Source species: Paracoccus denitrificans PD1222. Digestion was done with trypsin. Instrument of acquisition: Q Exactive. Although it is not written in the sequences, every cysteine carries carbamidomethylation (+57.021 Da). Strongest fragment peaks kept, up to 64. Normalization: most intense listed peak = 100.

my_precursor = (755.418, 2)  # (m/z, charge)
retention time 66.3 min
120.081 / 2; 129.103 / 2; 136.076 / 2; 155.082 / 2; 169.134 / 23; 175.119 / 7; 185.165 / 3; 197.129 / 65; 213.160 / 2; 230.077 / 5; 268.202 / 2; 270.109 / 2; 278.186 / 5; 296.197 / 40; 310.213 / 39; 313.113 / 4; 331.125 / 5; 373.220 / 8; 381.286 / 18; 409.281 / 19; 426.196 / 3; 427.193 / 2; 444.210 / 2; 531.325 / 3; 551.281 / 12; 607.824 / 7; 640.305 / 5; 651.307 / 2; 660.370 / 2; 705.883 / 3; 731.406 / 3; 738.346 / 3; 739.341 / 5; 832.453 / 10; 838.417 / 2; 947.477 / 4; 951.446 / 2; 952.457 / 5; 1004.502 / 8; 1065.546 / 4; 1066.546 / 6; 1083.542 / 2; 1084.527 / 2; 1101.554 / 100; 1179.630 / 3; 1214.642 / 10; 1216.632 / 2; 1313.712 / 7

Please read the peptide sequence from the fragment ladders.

With m/z 755.418 and charge 2+, the precursor has a neutral mass of 1508.821 Da.

y ladder from the C-terminus, baseline water + proton = 19.018:
y1 175.119: +156.101 = R
y ion 531.325: +356.206 = unidentified residues
y ion 660.370: +129.045 = E
y ion 731.406: +71.036 = A
y ion 832.453: +101.047 = T
y ion 947.477: +115.024 = D
y ion 1004.502: +57.025 = G
y ion 1101.554: +97.052 = P
y ion 1214.642: +113.088 = L/I
y ion 1313.712: +99.070 = V
MH+ - last y ion: 196.12 = perhaps P + V (order unknown)

b-ion ladder, read starting at the N-terminus, from a single proton (1.007):
b2 197.129: +196.122 = perhaps P + V (order unknown)
b3 296.197: +99.068 = V
b4 409.281: +113.084 = L/I

Sequence with mass gaps: {196.122}VLPGDTAE{356.206}R. L stands for leucine or isoleucine, which have the same mass.

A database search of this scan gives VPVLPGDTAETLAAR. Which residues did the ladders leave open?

196.122: VP, 196.121 by calculation
356.206: TLAA, 356.206 by calculation
Peptide mass: 1508.820 Da (calculated).

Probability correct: 99%
Ions assigned: 1101.554 [y11]; 197.129 [b2]; 296.197 [b3]; 310.213 [internal-PVL]; 169.134 [a2]; 409.281 [b4]; 381.286 [a4]; 551.281 [y11(2+)]; 1214.642 [y12]; 832.453 [y8]; 1004.502 [y10]; 175.119 [y1]; 607.824 [y12(2+)]; 1313.712 [y13]; 278.186 [b3-18]; 947.477 [y9]; 531.325 [y5]; 705.883 [y14(2+)]; 731.406 [y7]; 185.165 [internal-VL-28]; 270.109 [internal-PGD]; 1083.542 [y11-18]; 1084.527 [y11-17]; 660.370 [y6]; 268.202 [a3]; 155.082 [internal-PG]; 213.160 [internal-VL]